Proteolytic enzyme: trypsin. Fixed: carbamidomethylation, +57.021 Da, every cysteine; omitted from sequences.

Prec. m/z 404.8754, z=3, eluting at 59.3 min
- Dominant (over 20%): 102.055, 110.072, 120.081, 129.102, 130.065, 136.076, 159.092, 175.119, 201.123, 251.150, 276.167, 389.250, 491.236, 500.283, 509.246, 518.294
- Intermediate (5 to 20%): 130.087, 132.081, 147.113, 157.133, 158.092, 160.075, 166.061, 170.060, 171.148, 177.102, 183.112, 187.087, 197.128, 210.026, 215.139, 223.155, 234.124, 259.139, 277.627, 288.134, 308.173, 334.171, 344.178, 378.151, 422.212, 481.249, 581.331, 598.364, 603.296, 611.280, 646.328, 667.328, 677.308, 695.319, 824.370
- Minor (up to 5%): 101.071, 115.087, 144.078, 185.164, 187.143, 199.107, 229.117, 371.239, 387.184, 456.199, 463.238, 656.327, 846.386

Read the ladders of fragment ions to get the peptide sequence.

The precursor at m/z 404.8754 with charge 3+ has a neutral mass of 1211.604 Da.

y series from the C-terminal end, starting value H2O + H+ (19.018):
y1 175.119: +156.101 = R
y2 276.167: +101.048 = T
y3 389.250: +113.083 = L/I
y4 518.294: +129.044 = E
Taking the last y ion from MH+ leaves 694.32 = unidentified residues

b series, read from the N-terminus, starting from a proton (1.007):
b2 251.150: +250.143 = a mass that would fit H + L/I
b3 308.173: +57.023 = G
b(n) 422.212: +114.039 = possibly N, or G + G
b(n) 509.246: +87.034 = S
b(n) 695.319: +186.073 = W
b(n) 824.370: +129.051 = E
End of the b ladder to MH+ - H2O: 370.23 = unidentified residues

That gives <250.143>G<114.039>SWELTR; these steps do not settle the rest. Leu and Ile weigh the same, so both are written L.

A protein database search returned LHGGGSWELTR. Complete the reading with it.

250.143 = LH (calculated 250.143)
114.039 = GG (calculated 114.043)
Total: 1211.605 Da calculated, 1211.604 Da from the precursor.

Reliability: 99%
Annotation:
y1: 175.119
y2: 276.167
y3: 389.250
y4: 518.294
b2: 251.150
b3: 308.173
b5: 422.212
b6: 509.246
b7: 695.319
b8: 824.370
y1-NH3: 158.092
y2-NH3: 259.139
y3-H2O: 371.239
y4-H2O: 500.283
y5-NH3^2: 344.178
b6-H2O: 491.236
a2: 223.155
a6: 481.249
a7: 667.328
int LT-CO: 187.143
int LT-H2O: 197.128
int LT: 215.139
immonium E: 102.055
immonium H: 110.072
immonium W: 159.092